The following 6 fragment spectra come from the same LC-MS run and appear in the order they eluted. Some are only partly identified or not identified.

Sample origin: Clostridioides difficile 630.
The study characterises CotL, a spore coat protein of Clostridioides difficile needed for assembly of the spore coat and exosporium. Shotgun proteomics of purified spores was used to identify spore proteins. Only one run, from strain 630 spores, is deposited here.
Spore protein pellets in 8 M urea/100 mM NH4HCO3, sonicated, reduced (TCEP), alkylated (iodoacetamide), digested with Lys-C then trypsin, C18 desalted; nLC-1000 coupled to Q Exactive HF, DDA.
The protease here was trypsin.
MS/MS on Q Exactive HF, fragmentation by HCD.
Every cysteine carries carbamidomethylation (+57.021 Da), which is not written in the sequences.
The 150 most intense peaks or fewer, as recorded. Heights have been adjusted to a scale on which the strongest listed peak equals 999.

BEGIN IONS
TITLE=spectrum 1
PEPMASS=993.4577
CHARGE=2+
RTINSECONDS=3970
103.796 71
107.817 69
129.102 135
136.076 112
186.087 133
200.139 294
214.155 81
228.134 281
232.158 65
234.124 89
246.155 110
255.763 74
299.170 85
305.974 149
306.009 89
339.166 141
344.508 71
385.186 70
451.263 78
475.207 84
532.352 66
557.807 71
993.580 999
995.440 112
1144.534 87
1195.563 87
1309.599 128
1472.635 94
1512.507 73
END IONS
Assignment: NAINTYNSLCN[+0.9840]QFAQAR (prob. 0.45); NAINTYNSLCNQFAQ[+0.9840]AR (prob. 0.25); NAINTYNSLCNQ[+0.9840]FAQAR (prob. 0.10); none of these (prob. 0.20)
Protein: Spore coat peptide assembly protein CotJB 2 (cotJB2, Q181Y6)
Interpreted peaks, assuming the first: 136.076 Y immonium | 186.087 b2 | 246.155 y2 | 299.170 b3 | 995.440 y8 | 1195.563 y10 | 1309.599 y11 | 1472.635 y12

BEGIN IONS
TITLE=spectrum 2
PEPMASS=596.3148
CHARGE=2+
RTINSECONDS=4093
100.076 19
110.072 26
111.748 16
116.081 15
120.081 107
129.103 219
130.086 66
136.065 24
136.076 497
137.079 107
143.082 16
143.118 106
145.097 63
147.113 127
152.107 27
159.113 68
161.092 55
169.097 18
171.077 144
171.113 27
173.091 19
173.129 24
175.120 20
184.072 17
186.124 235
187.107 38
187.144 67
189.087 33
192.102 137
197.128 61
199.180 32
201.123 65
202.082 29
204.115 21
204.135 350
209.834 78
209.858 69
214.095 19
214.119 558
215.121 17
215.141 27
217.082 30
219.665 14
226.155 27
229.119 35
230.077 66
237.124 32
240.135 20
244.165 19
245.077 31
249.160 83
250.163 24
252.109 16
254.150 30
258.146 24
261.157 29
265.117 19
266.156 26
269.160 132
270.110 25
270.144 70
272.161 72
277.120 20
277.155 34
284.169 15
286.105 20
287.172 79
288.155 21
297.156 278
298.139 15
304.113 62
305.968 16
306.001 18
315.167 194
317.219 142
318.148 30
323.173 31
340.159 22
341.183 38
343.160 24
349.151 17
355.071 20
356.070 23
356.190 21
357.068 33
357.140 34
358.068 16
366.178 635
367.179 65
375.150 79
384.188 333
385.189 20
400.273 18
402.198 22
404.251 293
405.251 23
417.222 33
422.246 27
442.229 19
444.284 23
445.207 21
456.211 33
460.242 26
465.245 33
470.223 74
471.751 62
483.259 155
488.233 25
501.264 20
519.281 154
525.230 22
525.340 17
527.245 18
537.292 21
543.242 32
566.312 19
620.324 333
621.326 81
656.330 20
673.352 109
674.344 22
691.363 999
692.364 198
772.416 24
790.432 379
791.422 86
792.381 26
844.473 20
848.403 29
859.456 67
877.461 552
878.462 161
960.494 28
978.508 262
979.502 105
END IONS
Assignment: [+43.0058]-GLTSVATDSLGK (prob. 0.85); none of these (prob. 0.15)
Bonds covered: 10 of 11
Protein: Transcriptional regulator, HTH-type (CD630_14940, Q18C15)
Interpreted peaks: 129.103 y1-H2O | 130.086 y1-NH3 | 143.118 internal VA-CO | 145.097 internal AT-CO | 147.113 y1 | 161.092 internal TS-CO | 171.077 internal TS-H2O | 171.113 internal VA | 173.091 internal AT | 173.129 internal SL-CO | 186.124 a2 | 187.107 y2-NH3 | 187.144 internal LT-CO | 189.087 internal TS | 197.128 internal LT-H2O | 201.123 internal SL | 204.135 y2 | 214.119 b2 | 215.121 b2 M+1 | 215.141 internal LT | 217.082 internal TD | 240.135 internal SVA-H2O | 254.150 internal VAT-H2O | 258.146 internal SVA | 270.144 internal TSV-H2O | 272.161 internal VAT | 286.105 internal TDS-H2O | 287.172 a3 | 288.155 internal TSV | 297.156 b3-H2O | 304.113 internal TDS | 315.167 b3 | 317.219 y3 | 375.150 internal ATDS | 384.188 b4-H2O | 385.189 b4-H2O M+1 | 402.198 b4 | 404.251 y4 | 405.251 y4 M+1 | 483.259 b5-H2O | 501.264 b5 | 519.281 y5 | 537.292 y11-H2O(2+) | 620.324 y6 | 621.326 y6 M+1 | 673.352 b7 | 691.363 y7 | 692.364 y7 M+1 | 772.416 y8-H2O | 790.432 y8 | 859.456 y9-H2O | 877.461 y9 | 878.462 y9 M+1 | 960.494 y10-H2O | 978.508 y10

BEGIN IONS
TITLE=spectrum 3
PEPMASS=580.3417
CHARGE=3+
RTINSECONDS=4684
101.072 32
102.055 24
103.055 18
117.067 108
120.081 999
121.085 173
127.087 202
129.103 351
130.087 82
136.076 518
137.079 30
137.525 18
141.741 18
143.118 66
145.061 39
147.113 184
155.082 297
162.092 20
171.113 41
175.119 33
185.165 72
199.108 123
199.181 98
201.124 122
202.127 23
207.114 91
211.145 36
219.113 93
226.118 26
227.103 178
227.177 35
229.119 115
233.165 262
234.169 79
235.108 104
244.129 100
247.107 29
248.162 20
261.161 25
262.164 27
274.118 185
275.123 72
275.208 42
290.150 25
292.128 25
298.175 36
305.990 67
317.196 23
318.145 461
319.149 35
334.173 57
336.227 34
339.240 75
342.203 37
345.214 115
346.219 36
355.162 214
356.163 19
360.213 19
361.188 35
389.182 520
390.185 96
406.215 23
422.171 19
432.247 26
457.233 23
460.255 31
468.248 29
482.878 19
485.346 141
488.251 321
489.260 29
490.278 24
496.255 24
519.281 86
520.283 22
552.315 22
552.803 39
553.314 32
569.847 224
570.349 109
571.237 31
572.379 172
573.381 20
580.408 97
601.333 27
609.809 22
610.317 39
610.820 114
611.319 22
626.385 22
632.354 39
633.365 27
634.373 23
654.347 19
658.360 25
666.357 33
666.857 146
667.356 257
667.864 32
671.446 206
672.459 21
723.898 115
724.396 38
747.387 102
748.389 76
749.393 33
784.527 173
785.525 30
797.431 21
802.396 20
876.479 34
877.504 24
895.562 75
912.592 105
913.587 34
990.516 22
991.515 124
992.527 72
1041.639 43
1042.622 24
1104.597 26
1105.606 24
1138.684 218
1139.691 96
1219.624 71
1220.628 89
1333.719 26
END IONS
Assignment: [+26.0157]-AGYAVLPEQLVSPIKK (prob. 0.90)
Bonds covered: 13 of 15
Protein: Pyridoxal phosphate-dependent transferase (CD630_25020, Q182I8)
Interpreted peaks: 101.072 Q immonium | 102.055 E immonium | 127.087 a2 | 129.103 y1-H2O | 130.087 y1-NH3 | 136.076 Y immonium | 137.079 Y immonium M+1 | 143.118 internal AV-CO | 147.113 y1 | 155.082 b2 | 171.113 internal AV | 199.108 internal PE-CO | 207.114 internal YA-CO | 211.145 internal LP | 227.103 internal PE | 235.108 internal YA | 275.208 y2 | 290.150 a3 | 292.128 internal GYA | 298.175 internal SPI | 318.145 b3 | 319.149 b3 M+1 | 336.227 y6(2+) | 339.240 internal PIK | 355.162 internal PEQ | 356.163 internal PEQ M+1 | 361.188 a4 | 389.182 b4 | 390.185 b4 M+1 | 460.255 a5 | 468.248 internal LPEQ | 485.346 y4 | 488.251 b5 | 569.847 y10(2+) | 570.349 y10(2+) M+1 | 572.379 y5 | 573.381 y5 M+1 | 601.333 b6 | 626.385 y11(2+) | 654.347 internal PEQLVS | 671.446 y6 | 784.527 y7 | 785.525 y7 M+1 | 895.562 y8-NH3 | 912.592 y8 | 913.587 y8 M+1 | 1041.639 y9 | 1138.684 y10 | 1139.691 y10 M+1 | 1333.719 b13-H2O

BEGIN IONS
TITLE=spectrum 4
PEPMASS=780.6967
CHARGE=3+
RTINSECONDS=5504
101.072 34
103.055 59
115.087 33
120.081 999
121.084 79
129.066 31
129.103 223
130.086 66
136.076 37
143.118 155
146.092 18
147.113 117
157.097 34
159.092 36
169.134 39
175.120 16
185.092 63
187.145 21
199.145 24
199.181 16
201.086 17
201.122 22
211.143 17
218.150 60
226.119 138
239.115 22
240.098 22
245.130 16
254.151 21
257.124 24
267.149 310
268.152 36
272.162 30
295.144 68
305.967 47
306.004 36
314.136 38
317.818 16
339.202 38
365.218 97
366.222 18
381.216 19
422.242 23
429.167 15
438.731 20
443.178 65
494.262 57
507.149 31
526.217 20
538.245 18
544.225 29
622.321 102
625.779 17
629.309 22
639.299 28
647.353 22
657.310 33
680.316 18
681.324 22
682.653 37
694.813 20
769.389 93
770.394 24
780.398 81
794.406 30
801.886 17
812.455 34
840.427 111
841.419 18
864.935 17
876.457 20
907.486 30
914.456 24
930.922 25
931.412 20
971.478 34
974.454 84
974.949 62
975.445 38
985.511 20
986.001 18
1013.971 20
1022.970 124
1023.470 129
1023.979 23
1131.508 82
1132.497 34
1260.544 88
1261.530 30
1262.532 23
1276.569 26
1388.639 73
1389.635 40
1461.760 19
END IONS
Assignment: FFPSEETLKECMAFGAEFAK picked at isotope +1 (prob. 0.99)
Bonds covered: 15 of 19
Protein: Anaerobic nitric oxide reductase flavorubredoxin (FlRd) (FlavoRb) (norV, Q18B19)
Interpreted peaks: 101.072 internal GA-CO | 120.081 F immonium | 121.084 F immonium M+1 | 129.066 internal GA | 129.103 y1-H2O | 130.086 y1-NH3 | 147.113 y1 | 157.097 internal PS-CO | 185.092 internal PS | 201.086 internal AE | 201.122 y2-NH3 | 218.150 y2 | 245.130 internal FP | 267.149 a2 | 268.152 a2 M+1 | 295.144 b2 | 314.136 internal PSE | 365.218 y3 | 366.222 y3 M+1 | 443.178 internal PSEE | 494.262 y4 | 544.225 internal PSEET | 622.321 y6 | 657.310 internal PSEETL | 694.813 y12(2+) | 769.389 y7 | 770.394 y7 M+1 | 801.886 y14(2+) | 840.427 y8 | 930.922 y16(2+) | 971.478 y9 | 974.454 y17(2+) | 974.949 y17(2+) M+1 | 975.445 y17(2+) M+2 | 1013.971 y18-H2O(2+) | 1022.970 y18(2+) | 1023.470 y18(2+) M+1 | 1023.979 y18(2+) M+2 | 1131.508 y10 | 1260.544 y11 | 1388.639 y12 | 1389.635 y12 M+1

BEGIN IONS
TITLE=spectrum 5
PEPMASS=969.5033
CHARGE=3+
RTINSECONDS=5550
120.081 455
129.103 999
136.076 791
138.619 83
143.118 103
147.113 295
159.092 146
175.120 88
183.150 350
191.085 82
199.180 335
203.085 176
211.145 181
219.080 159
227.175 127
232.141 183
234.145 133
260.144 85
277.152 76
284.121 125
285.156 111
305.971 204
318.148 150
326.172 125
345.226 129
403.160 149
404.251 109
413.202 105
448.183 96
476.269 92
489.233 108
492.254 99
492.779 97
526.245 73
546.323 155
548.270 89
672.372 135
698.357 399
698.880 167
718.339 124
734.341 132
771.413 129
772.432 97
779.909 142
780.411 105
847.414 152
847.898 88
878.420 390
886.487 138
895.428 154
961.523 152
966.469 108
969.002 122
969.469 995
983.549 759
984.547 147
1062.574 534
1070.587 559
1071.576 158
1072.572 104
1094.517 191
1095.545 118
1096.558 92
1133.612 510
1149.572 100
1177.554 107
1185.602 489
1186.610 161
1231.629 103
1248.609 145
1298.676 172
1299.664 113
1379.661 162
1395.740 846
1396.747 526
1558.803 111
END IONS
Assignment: IYGGSVGIAGSQTGVYPIDSPGGWQIIGR picked at isotope +1 (prob. 0.90)
Bonds covered: 13 of 28
Protein: Allophanate hydrolase subunit 1 (CD630_13860, Q18BQ8)
Interpreted peaks: 136.076 Y immonium | 159.092 W immonium | 175.120 y1 | 232.141 y2 | 277.152 b2 | 326.172 internal PID | 345.226 y3 | 413.202 internal PIDS | 489.233 internal YPID | 526.245 internal PGGWQ | 772.432 y6 | 779.909 y14(2+) | 780.411 y14(2+) M+1 | 886.487 y8 | 983.549 y9 | 984.547 y9 M+1 | 1070.587 y10 | 1185.602 y11 | 1186.610 y11 M+1 | 1248.609 b14 | 1298.676 y12 | 1395.740 y13 | 1396.747 y13 M+1 | 1558.803 y14

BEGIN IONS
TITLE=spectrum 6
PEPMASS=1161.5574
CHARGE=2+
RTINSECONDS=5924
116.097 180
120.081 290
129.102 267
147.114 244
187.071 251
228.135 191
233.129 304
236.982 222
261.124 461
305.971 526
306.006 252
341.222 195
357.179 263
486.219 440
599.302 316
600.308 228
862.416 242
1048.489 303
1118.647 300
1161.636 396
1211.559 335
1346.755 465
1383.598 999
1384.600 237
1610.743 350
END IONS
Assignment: GALDEIINLGDYWNTEELEK (prob. 0.90)
Bonds covered: 9 of 19
Protein: ATP/GTP-binding protein (CD630_32980, Q180E2)
Termini: one end was not made by the enzyme
Interpreted peaks: 129.102 y1-H2O | 147.114 y1 | 228.135 internal IN | 357.179 b4 | 486.219 b5 | 599.302 b6 | 600.308 b6 M+1 | 862.416 y7 | 1048.489 y8 | 1211.559 y9 | 1383.598 y11 | 1384.600 y11 M+1 | 1610.743 y13